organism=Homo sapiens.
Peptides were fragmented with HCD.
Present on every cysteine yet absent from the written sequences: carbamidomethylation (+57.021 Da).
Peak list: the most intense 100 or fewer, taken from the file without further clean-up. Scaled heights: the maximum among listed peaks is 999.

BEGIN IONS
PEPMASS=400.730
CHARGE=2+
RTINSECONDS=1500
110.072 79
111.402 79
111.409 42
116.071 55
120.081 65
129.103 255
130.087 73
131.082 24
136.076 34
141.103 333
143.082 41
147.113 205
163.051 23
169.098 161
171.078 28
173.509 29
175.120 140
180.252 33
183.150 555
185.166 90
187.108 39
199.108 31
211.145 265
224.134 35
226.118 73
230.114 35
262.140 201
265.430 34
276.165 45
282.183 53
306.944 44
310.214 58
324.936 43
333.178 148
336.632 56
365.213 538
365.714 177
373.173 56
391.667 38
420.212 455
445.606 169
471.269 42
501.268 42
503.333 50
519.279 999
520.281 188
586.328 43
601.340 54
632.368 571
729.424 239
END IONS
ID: APIVSADK
ID confidence: very strong, 99%
Also possible: n/a
Modified residues: none
Taxon: Homo sapiens
Stretches of unproven order: none
Annotation:
519.28  y5
632.37  y6
183.15  internal PI-CO
365.21  y7^2+
420.21  y4
141.10  a2
211.15  internal PI
129.10  y1-H2O
729.42  y7
147.11  y1
262.14  y2
520.28  y5 isotope
365.71  y7^2+ isotope
169.10  b2
333.18  y3
130.09  y1-NH3
310.21  internal PIV
373.17  internal VSAD
282.18  b3
501.27  y5-H2O
187.11  internal VS